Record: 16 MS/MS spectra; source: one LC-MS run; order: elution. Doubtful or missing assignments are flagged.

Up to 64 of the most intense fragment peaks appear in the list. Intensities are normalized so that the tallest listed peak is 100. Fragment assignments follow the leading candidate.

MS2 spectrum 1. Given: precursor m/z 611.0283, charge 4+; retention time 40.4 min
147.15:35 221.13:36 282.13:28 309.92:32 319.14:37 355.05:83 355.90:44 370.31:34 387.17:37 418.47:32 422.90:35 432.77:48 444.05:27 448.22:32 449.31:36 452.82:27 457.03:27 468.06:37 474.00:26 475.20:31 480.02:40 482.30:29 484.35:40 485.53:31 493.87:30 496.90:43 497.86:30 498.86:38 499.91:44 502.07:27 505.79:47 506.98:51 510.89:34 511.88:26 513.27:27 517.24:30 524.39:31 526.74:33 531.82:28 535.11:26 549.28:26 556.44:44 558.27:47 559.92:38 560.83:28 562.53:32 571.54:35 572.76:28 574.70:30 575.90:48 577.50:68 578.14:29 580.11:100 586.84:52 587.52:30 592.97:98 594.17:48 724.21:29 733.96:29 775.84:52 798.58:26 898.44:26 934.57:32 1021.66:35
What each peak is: 147.15 is y1 +K, 319.14 is y3 +GD, 934.57 is y9, 1021.66 is y10 +S, 580.11 is y11^2 +H, 387.17 is y11^3, 370.31 is b3 +VNR, 221.13 is b4^2 +A, 448.22 is b8^2, 498.86 is b9^2 +T, 898.44 is b9-H3PO4 or b18-H3PO4^2, 586.84 is precursor-H3PO4^4
Possible peptides:
* VNRADS(ph)GDTSSIHSSANNTKGDK (0.55)
* VNRADSGDT(ph)SSIHSSANNTKGDK (0.20)
* VNRADSGDTS(ph)SIHSSANNTKGDK (0.10)
* VNRADSGDTSS(ph)IHSSANNTKGDK (0.10)
Positional isomers that this scan does not fully resolve.

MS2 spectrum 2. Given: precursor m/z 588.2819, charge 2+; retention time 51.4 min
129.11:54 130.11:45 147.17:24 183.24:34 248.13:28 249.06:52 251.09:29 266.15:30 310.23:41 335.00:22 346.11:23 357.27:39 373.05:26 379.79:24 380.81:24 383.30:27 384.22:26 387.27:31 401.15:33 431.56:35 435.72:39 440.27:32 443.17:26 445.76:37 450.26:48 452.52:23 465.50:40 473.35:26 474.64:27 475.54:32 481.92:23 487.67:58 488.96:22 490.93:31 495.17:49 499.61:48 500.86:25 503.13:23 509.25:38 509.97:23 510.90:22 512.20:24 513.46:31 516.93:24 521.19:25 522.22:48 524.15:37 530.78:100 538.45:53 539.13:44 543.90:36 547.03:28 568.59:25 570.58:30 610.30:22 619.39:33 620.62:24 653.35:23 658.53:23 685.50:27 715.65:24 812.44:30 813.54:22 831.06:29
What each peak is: 147.17 is y1 +K, 357.27 is y3 +PL, 538.45 is y4 +T(ph), 524.15 is y9^2, 266.15 is b2 +QH, 129.11 is y1-H2O, 440.27 is y4-H3PO4, 521.19 is y4-NH3, 812.44 is y8-H3PO4, 248.13 is b2-H2O, 249.06 is b2-NH3, 335.00 is b3-H2O, 450.26 is b4-H2O, 610.30 is y6-H3PO4 or a6, 539.13 is precursor-H3PO4^2
Possible peptides:
* QHSDVAT(ph)PLK (0.80)
* QHS(ph)DVATPLK (0.15)
Positional isomers that this scan does not fully resolve.

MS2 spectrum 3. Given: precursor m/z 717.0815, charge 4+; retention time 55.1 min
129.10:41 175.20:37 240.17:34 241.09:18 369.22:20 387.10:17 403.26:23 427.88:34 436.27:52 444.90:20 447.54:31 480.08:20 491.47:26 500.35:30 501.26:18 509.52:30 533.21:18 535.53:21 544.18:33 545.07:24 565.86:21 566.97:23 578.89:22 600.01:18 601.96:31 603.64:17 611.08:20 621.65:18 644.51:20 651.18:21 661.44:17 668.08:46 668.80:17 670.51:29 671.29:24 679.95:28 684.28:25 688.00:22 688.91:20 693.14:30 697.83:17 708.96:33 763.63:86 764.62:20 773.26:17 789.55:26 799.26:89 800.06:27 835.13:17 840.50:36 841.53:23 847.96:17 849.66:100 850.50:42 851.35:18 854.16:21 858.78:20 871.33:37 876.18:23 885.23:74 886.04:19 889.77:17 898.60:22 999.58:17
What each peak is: 175.20 is y1 +R, 403.26 is y3 +LD, 480.08 is y12^3, 847.96 is y15^2 +AGE, 565.86 is y15^3, 898.60 is y16^2 +T, 387.10 is b3 +KEE, 871.33 is b7, 436.27 is b7^2, 999.58 is b8 +Q, 500.35 is b8^2, 601.96 is y11-H3PO4^2, 670.51 is y12-H3PO4^2, 849.66 is y16-H3PO4^2, 885.23 is y17-H3PO4^2, 240.17 is b2-H2O, 369.22 is b3-H2O, 763.63 is y14-H3PO4^2 or b20^3
Possible peptides:
* KEEQQNNQATAGEHDAS(ph)ITRSSLDR (0.30)
* KEEQQNNQATAGEHDASITRSS(ph)LDR (0.30)
* KEEQQNNQATAGEHDASITRS(ph)SLDR (0.25)
* KEEQQNNQATAGEHDASIT(ph)RSSLDR (0.15)
Positional isomers that this scan does not fully resolve.

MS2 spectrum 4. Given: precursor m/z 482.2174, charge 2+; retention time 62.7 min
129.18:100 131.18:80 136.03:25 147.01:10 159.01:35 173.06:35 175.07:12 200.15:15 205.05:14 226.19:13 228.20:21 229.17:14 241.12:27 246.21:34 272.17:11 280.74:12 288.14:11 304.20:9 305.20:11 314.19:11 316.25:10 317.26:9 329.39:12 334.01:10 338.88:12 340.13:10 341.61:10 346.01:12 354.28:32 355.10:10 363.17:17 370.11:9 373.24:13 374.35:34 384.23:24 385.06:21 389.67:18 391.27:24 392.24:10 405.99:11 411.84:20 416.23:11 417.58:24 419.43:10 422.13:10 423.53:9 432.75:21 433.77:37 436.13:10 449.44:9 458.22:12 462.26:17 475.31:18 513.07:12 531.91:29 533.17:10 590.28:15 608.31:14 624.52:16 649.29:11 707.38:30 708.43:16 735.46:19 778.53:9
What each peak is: 246.21 is y2 +KV, 374.35 is y4 +GA, 475.31 is y5 +T, 159.01 is b2 +SA, 590.28 is b5 +S(ph)YT, 707.38 is y7-H3PO4, 354.28 is y7-H3PO4^2, 778.53 is y8-H3PO4, 391.27 is b4-H3PO4, 131.18 is a2, 228.20 is b3-H3PO4 or y2-H2O, 136.03 is imm(Y), 708.43 is y7-H3PO4+i
Possible peptides:
* SAS(ph)YTGAKV (0.95)
Theoretical neutral mass: 962.4110 Da

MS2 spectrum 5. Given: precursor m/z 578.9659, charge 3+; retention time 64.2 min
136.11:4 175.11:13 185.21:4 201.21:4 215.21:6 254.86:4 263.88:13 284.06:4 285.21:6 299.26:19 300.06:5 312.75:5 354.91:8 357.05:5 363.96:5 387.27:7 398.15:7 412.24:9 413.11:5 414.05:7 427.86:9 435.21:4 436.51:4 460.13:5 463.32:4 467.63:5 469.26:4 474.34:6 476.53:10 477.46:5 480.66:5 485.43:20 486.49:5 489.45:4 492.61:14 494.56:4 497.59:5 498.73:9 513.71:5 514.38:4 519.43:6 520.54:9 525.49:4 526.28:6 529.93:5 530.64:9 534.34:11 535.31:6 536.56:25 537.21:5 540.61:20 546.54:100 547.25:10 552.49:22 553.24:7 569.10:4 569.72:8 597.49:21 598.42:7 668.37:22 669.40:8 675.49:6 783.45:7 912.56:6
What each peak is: 175.11 is y1 +R, 387.27 is y3 +VI, 597.49 is y5 +PI, 668.37 is y6 +A, 783.45 is y7 +D, 912.56 is y8 +E, 412.24 is b7^2, 476.53 is b8^2 +E, 534.34 is b9^2 +D, 547.25 is y10-H2O^2, 526.28 is b5-H3PO4, 263.88 is b5-H3PO4^2, 427.86 is b8-H3PO4^2, 485.43 is b9-H3PO4^2, 299.26 is b6-H3PO4^2 or y5^2, 520.54 is y9^2 or b10-H3PO4^2, 569.72 is b10^2 or b11-H3PO4^2, 546.54 is precursor-H3PO4^3, 598.42 is y5+i, 669.40 is y6+i
Possible peptides:
* GRRSS(ph)AQEDAPIVIR (0.60)
* GRRS(ph)SAQEDAPIVIR (0.40)
Positional isomers that this scan does not fully resolve.

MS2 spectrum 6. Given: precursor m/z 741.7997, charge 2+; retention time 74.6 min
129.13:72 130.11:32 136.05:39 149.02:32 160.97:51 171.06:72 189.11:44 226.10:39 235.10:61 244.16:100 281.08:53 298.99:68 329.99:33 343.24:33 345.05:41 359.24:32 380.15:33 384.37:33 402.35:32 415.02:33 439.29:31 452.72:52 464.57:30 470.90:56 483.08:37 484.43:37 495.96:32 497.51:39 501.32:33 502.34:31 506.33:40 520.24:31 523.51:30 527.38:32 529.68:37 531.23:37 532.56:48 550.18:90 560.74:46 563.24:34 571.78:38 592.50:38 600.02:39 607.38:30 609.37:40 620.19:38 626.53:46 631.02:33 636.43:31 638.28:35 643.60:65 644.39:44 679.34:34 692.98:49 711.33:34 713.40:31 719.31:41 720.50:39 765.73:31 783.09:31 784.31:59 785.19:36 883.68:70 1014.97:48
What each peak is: 244.16 is y2 +PK, 345.05 is y3 +T, 402.35 is y4 +G, 531.23 is y5 +E, 189.11 is b2 +TS, 129.13 is y1-H2O, 713.40 is y7-H3PO4, 171.06 is b2-H2O, 160.97 is a2, 692.98 is precursor-H3PO4^2
Possible peptides:
* TSSAS(ph)SAS(ph)LEGTPK (0.45)
* TSSAS(ph)S(ph)ASLEGTPK (0.15)
* TSSASS(ph)AS(ph)LEGTPK (0.05)
* TS(ph)S(ph)ASSASLEGTPK (0.05)
* something else (0.30)
Positional isomers that this scan does not fully resolve.

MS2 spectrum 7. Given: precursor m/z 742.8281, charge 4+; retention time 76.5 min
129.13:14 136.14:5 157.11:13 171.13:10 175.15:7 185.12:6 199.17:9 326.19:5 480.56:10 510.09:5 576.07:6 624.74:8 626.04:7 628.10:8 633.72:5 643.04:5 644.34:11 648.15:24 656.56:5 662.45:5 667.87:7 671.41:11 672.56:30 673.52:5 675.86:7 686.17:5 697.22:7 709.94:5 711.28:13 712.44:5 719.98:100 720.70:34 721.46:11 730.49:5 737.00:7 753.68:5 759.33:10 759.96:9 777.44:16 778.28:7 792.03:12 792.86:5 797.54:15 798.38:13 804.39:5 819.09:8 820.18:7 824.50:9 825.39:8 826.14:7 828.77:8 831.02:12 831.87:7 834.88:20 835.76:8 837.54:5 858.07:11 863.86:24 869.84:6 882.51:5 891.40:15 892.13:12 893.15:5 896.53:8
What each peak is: 175.15 is y1 +R, 628.10 is y11^2, 671.41 is y12^2 +S, 719.98 is y13^2 +P, 777.44 is y14^2 +D, 834.88 is y15^2 +D, 891.40 is y16^2 +L, 896.53 is y25^3, 185.12 is b2 +LA, 858.07 is b17^2, 837.54 is b18-H3PO4^2, 157.11 is a2 or y1-H2O, 136.14 is imm(Y)
Possible peptides:
* LAPTNS(ph)GGS(ph)GGKLDDPSGASSYYASHRR (0.45)
* LAPT(ph)NSGGS(ph)GGKLDDPSGASSYYASHRR (0.30)
* LAPT(ph)NS(ph)GGSGGKLDDPSGASSYYASHRR (0.25)
Positional isomers that this scan does not fully resolve.

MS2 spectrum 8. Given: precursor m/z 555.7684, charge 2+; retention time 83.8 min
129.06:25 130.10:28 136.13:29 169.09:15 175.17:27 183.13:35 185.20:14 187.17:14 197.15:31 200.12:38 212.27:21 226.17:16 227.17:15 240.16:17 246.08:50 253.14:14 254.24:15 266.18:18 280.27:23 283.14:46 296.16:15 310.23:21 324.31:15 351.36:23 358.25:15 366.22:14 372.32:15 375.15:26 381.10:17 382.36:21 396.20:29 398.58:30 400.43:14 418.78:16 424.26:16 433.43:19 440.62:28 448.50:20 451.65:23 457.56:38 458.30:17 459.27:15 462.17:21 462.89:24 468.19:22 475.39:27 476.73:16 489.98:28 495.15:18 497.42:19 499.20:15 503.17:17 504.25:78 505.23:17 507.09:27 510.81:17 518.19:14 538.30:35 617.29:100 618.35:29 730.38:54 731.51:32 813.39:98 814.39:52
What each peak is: 175.17 is y1 +R, 246.08 is y2 +A, 375.15 is y3 +E, 504.25 is y4 +E, 617.29 is y5 +L, 730.38 is y6 +L, 200.12 is b2 +AQ, 381.10 is b3 +T(ph), 813.39 is y7-H3PO4, 183.13 is b2-NH3, 283.14 is b3-H3PO4, 396.20 is b4-H3PO4, 505.23 is y4+i, 618.35 is y5+i, 731.51 is y6+i, 814.39 is y7-H3PO4+i
Possible peptides:
* AQT(ph)LLEEAR (0.99)
Theoretical neutral mass: 1109.5118 Da | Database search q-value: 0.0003

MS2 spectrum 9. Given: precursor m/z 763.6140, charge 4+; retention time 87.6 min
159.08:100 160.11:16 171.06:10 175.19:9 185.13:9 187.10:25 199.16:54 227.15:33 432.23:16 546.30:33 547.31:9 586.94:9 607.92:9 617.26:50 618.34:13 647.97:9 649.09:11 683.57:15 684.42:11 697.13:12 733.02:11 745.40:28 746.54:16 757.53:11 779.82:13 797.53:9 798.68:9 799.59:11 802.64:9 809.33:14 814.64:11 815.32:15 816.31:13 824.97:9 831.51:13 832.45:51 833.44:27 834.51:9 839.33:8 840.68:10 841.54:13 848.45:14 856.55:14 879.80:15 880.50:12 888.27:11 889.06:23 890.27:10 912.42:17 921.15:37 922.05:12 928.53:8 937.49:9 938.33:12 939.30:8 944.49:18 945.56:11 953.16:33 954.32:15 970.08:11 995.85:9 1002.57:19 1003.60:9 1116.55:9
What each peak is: 175.19 is y1 +R, 432.23 is y4 +GTV, 546.30 is y5 +N, 617.26 is y6 +A, 745.40 is y7 +Q, 832.45 is y8 +S, 945.56 is y9 +L, 1002.57 is y10 +G, 1116.55 is y11 +N, 227.15 is b2 +LL, 928.53 is y9-NH3, 607.92 is b11-H3PO4^2, 199.16 is a2, 547.31 is y5+i, 618.34 is y6+i, 746.54 is y7+i, 833.44 is y8+i, 1003.60 is y10+i
Possible peptides:
* LLST(ph)PS(ph)PVNRSHNSSPTNGLSQANGTVR (0.15)
* LLSTPS(ph)PVNRSHNSS(ph)PTNGLSQANGTVR (0.15)
* LLST(ph)PSPVNRSHNSS(ph)PTNGLSQANGTVR (0.15)
* LLS(ph)TPS(ph)PVNRSHNSSPTNGLSQANGTVR (0.05)
* something else (0.50)
Positional isomers that this scan does not fully resolve.

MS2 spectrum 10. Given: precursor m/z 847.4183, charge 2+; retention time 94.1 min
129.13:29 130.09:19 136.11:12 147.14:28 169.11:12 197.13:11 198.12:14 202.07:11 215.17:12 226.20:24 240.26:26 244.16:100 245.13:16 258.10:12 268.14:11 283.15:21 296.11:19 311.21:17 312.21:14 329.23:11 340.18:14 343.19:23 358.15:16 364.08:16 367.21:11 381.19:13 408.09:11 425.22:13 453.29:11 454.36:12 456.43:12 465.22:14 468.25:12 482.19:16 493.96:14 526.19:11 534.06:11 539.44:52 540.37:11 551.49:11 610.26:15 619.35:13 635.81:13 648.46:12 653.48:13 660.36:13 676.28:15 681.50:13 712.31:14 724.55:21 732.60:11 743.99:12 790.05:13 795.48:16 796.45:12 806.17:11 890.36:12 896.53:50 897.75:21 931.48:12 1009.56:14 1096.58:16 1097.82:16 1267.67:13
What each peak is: 147.14 is y1 +K, 244.16 is y2 +P, 343.19 is y3 +V, 539.44 is y5 +PV, 610.26 is y6 +A, 724.55 is y7 +N, 795.48 is y8 +A, 896.53 is y9 +T, 1009.56 is y10 +I, 1096.58 is y11 +S, 1267.67 is y13 +GN, 129.13 is y1-H2O, 226.20 is y2-H2O, 425.22 is y4-NH3, 258.10 is b3-H3PO4, 329.23 is b4-H3PO4, 540.37 is y5+i
Possible peptides:
* S(ph)TSAGNSITANAPVVPK (0.35)
* ST(ph)SAGNSITANAPVVPK (0.30)
* STS(ph)AGNSITANAPVVPK (0.25)
* STSAGNS(ph)ITANAPVVPK (0.05)
Positional isomers that this scan does not fully resolve.

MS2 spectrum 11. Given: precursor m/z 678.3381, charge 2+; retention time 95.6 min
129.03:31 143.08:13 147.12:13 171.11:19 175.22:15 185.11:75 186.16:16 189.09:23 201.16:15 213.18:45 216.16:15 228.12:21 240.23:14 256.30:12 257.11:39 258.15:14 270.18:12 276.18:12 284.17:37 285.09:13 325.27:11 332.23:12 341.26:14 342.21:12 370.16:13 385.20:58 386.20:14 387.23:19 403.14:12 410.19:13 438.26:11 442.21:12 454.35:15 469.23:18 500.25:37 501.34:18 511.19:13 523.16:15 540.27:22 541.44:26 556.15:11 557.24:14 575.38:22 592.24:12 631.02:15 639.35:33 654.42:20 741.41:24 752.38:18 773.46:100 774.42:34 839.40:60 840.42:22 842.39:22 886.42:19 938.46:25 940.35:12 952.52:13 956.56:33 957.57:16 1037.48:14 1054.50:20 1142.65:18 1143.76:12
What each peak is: 175.22 is y1 +R, 385.20 is y3 +PL, 639.35 is y5 +SS(ph), 752.38 is y6 +L, 839.40 is y7 +S, 940.35 is y8 +T, 1054.50 is y9 +N, 189.09 is b2 +ST, 270.18 is y2-H2O, 454.35 is y4-H3PO4, 654.42 is y6-H3PO4, 741.41 is y7-H3PO4, 842.39 is y8-H3PO4, 956.56 is y9-H3PO4, 1037.48 is y9-NH3, 171.11 is b2-H2O, 284.17 is b3-H2O, 500.25 is b5-NH3, 386.20 is y3+i, 840.42 is y7+i, 957.57 is y9-H3PO4+i
Possible peptides:
* STINTSLSS(ph)PLR (0.95)
Theoretical neutral mass: 1354.6494 Da

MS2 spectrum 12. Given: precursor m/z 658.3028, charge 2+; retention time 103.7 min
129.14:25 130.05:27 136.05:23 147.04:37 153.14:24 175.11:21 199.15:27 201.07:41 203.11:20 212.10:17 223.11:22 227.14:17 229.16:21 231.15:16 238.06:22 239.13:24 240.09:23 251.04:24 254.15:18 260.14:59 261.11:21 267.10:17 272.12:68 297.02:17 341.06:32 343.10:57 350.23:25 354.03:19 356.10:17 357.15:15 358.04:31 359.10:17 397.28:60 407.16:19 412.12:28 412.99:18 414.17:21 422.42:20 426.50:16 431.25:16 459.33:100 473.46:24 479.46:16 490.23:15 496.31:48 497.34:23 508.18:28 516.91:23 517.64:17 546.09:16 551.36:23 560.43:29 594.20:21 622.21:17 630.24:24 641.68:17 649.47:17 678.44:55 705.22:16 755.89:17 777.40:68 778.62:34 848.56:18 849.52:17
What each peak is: 175.11 is y1 +R, 272.12 is y2 +P, 358.04 is b3 +EMP, 459.33 is b4 +T, 622.21 is b5 +Y, 254.15 is y2-H2O, 431.25 is a4, 649.47 is precursor-H2O^2, 136.05 is imm(Y)
Possible peptides:
* EMPTYRS(ph)VPR (0.55)
* EMPT(ph)YRSVPR (0.40)
Positional isomers that this scan does not fully resolve.

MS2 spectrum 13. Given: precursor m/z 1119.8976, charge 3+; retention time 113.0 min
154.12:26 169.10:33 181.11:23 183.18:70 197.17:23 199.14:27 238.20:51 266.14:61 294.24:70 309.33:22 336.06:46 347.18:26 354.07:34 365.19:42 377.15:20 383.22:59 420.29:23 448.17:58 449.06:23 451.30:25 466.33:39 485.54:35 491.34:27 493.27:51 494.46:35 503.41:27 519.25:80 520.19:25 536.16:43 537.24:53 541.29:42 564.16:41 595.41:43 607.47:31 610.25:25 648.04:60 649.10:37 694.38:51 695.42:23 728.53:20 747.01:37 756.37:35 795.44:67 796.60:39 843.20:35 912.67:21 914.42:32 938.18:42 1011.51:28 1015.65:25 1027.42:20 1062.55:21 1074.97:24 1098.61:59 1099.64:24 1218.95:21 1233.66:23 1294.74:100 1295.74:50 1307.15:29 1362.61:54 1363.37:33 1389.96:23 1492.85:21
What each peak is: 347.18 is y3 +TVK, 694.38 is y6 +PLH, 795.44 is y7 +T, 1011.51 is y9 +TD, 1098.61 is y10 +S, 1294.74 is y12 +PV, 648.04 is y12^2, 1492.85 is y14 +PT, 728.53 is y21^3, 1362.61 is y27^2, 1062.55 is y31^3, 354.07 is b3 +ATT(ph), 451.30 is b4 +P, 564.16 is b5 +I, 336.06 is b3-H2O, 537.24 is b6-H3PO4, 747.01 is b16-H3PO4^2 or y14^2, 695.42 is y6+i, 796.60 is y7+i, 1099.64 is y10+i, 1295.74 is y12+i
Possible peptides:
* ATT(ph)PIAPGVESASQSISSTPTPVSTDTPLHTVK (0.65)
* AT(ph)TPIAPGVESASQSISSTPTPVSTDTPLHTVK (0.15)
* something else (0.20)
Positional isomers that this scan does not fully resolve.

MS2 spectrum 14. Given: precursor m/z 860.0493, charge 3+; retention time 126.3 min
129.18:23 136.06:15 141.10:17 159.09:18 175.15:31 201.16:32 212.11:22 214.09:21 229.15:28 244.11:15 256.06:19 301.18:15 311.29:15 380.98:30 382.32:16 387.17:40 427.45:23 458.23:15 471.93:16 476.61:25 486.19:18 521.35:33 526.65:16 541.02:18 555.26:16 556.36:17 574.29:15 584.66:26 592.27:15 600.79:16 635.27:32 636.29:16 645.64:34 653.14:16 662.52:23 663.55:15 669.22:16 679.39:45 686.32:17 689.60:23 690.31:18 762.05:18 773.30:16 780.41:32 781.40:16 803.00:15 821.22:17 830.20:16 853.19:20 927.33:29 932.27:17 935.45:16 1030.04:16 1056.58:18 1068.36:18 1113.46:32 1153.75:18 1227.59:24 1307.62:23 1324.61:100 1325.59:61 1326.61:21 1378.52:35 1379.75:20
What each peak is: 175.15 is y1 +R, 592.27 is y5, 679.39 is y6 +S, 780.41 is y7 +T, 927.33 is y8 +F, 1056.58 is y9 +E, 1113.46 is y10 +G, 1227.59 is y11 +N, 1324.61 is y12 +P, 556.36 is b5, 521.35 is b10^2, 762.05 is b16^2, 574.29 is y5-H2O, 1307.62 is y12-NH3, 256.06 is b3-H3PO4, 458.23 is b5-H3PO4, 653.14 is b6-H2O, 686.32 is b7-H3PO4, 773.30 is b8-H3PO4, 1153.75 is b24-H3PO4^2, 159.09 is a2, 387.17 is b4-H3PO4 or y3-NH3, 781.40 is y7+i, 1325.59 is y12+i
Possible peptides:
* SVS(ph)MADLSVAAAAPNGEFTSTSNDR (0.50)
* S(ph)VSMADLSVAAAAPNGEFTSTSNDR (0.45)
Positional isomers that this scan does not fully resolve.

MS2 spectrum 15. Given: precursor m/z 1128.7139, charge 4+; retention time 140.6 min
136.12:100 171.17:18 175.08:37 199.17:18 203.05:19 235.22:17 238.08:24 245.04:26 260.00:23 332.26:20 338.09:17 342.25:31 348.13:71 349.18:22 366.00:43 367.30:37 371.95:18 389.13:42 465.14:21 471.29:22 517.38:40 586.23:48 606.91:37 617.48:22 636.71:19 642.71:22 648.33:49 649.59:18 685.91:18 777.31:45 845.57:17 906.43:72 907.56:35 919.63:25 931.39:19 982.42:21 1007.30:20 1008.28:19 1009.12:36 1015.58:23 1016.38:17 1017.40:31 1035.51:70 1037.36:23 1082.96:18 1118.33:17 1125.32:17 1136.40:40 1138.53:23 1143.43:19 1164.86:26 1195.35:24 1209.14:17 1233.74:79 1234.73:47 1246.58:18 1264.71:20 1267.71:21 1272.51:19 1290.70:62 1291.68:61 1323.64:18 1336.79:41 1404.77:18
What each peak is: 175.08 is y1 +R, 389.13 is y3 +TL, 517.38 is y4 +Q, 648.33 is y5 +M, 777.31 is y6 +E, 906.43 is y7 +E, 1035.51 is y8 +E, 1136.40 is y9 +T, 1233.74 is y10 +P, 617.48 is y10^2, 1290.70 is y11 +G, 203.05 is b2 +DS, 366.00 is b3 +Y, 465.14 is b4 +V, 1272.51 is y11-H2O, 348.13 is b3-H2O, 338.09 is a3, 136.12 is imm(Y), 907.56 is y7+i, 1234.73 is y10+i, 1291.68 is y11+i
Possible peptides:
* DSYVSDDVANSTERYNLS(ph)PS(ph)PEDEDFEGPTEEEMQTLR (0.25)
* DSYVS(ph)DDVANSTERYNLS(ph)PSPEDEDFEGPTEEEMQTLR (0.10)
* DSYVS(ph)DDVANSTERYNLSPS(ph)PEDEDFEGPTEEEMQTLR (0.10)
* DSYVSDDVANS(ph)TERYNLS(ph)PSPEDEDFEGPTEEEMQTLR (0.10)
* something else (0.45)
Positional isomers that this scan does not fully resolve.

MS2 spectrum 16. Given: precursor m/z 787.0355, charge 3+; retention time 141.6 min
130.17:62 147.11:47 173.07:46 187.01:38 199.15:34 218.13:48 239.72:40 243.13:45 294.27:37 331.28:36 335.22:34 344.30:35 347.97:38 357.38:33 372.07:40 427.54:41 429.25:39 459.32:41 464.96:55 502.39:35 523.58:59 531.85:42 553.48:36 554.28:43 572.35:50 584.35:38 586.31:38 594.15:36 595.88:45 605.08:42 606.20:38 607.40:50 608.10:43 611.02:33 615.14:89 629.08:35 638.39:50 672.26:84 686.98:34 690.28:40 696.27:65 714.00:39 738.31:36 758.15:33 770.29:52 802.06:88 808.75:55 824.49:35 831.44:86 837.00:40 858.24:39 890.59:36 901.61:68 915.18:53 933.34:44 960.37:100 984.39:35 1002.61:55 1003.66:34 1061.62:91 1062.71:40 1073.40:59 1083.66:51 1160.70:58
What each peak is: 147.11 is y1 +K, 502.39 is y4 +ELI, 615.14 is y5 +L, 831.44 is y7 +SE, 960.37 is y8 +E, 1061.62 is y9 +T, 1160.70 is y10 +V, 173.07 is a2, 1062.71 is y9+i
Possible peptides:
* VTES(ph)ETEDEVVTESELELIK (0.45)
* VT(ph)ESETEDEVVTESELELIK (0.30)
* VTESET(ph)EDEVVTESELELIK (0.25)
Positional isomers that this scan does not fully resolve.

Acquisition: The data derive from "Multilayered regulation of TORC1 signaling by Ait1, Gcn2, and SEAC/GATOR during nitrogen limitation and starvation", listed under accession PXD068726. Biological source: Saccharomyces cerevisiae. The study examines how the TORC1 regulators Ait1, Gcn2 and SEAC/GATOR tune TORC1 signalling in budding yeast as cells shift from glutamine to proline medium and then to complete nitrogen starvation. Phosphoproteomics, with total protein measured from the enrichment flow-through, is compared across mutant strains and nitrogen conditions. enzyme=trypsin. Analysis was carried out on Orbitrap Fusion Lumos. Fragment m/z values are accurate only to about 0.5.